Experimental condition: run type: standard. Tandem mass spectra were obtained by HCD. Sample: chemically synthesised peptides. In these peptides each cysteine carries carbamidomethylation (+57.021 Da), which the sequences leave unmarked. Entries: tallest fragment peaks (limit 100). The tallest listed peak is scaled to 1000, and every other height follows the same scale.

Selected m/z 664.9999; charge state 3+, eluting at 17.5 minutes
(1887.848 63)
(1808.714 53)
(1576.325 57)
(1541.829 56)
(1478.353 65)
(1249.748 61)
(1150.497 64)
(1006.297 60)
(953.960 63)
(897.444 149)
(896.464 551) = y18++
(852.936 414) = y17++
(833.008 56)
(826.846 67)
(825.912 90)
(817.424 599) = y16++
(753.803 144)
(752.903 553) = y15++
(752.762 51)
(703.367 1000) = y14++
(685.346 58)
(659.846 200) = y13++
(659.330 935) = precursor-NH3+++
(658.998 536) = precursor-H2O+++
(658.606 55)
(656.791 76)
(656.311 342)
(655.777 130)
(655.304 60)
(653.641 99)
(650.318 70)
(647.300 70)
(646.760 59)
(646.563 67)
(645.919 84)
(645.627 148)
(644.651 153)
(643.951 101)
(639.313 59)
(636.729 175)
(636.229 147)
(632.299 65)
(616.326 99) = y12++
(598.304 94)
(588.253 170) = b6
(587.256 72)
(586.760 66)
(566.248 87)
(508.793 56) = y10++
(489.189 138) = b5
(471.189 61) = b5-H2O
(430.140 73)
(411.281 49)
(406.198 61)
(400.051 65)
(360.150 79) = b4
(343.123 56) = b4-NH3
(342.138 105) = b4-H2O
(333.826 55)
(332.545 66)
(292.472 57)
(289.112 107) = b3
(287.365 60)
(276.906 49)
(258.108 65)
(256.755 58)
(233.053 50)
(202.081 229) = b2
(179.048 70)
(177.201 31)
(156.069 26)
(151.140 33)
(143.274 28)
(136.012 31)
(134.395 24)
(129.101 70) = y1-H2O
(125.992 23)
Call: SNSAEVSSSQPALASKSQSK [fairly high, 90%]
Modifications: none
Formula: C80H137N25O34
Calculated mass: 1991.9760 Da
Precursor mass error: +0.9 ppm
Measured neutral mass: 1991.978 Da
Order not fixed by the main ion series: S1-N2, S9-Q10, P11-K20